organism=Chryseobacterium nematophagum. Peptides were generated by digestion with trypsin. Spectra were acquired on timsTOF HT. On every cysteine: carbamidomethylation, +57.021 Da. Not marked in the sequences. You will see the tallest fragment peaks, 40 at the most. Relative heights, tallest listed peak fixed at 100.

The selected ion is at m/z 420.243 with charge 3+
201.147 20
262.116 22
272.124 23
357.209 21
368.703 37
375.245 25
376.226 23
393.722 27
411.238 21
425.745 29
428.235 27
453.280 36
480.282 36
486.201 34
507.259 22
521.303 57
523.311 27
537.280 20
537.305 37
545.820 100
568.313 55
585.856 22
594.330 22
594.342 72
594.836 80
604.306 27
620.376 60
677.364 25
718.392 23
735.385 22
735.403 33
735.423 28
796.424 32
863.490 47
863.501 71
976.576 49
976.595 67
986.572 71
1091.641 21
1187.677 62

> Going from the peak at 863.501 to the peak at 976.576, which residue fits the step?
The match is leucine or isoleucine (L/I): gap 113.075, residue mass 113.084.

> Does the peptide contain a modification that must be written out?
No modification to report.

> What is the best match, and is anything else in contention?
APNIKDVFNLK
Estimated confidence: firm

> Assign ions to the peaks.
521.303 is y4+, 620.376 is y5+ +V, 735.403 is y6+ +D, 863.501 is y7+ +K, 976.576 is y8+ +I, 545.820 is y9++ +N, 1187.677 is y10+ +P, 594.342 is y10++, 357.209 is y3-NH3+, 480.282 is y8-NH3++, 537.305 is y9-NH3++, 453.280 is int PNIK

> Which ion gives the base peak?
The signal at m/z 545.820 corresponds to y9++, namely the last 9 residues (NIKDVFNLK), charge 2+.

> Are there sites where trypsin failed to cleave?
It contains 1, located after K5.